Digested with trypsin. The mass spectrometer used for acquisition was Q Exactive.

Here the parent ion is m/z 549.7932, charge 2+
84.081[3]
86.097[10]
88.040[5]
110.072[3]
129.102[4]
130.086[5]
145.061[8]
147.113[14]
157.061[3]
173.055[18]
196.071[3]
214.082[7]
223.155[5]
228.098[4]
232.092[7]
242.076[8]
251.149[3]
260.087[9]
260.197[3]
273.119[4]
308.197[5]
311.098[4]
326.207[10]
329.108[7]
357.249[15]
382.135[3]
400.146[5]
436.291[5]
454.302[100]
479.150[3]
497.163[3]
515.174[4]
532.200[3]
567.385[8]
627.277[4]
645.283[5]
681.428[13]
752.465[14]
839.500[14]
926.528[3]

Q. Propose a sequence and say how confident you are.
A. N[Deamidated]GSSANIPPLK (99%)

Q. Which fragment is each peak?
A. imm. K-NH3 84.081 | imm. L/I 86.097 | a1 88.040 | y1-H2O 129.102 | y1-NH3 130.086 | a2 145.061 | y1 147.113 | b2 173.055 | a3 232.092 | b3-H2O 242.076 | b3 260.087 | y2 260.197 | int(SAN) 273.119 | int(IPP) 308.197 | b4-H2O 329.108 | y3 357.249 | b5-H2O 400.146 | y4-H2O 436.291 | y4 454.302 | b6-NH3 515.174 | b6 532.200 | y5 567.385 | b7-H2O 627.277 | b7 645.283 | y6 681.428 | y7 752.465 | y8 839.500 | y9 926.528

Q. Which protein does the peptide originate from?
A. Clustered mitochondria protein homolog (CLUH, O75153, Homo sapiens), residues 1214 to 1224; number of other genes with the same peptide: 1.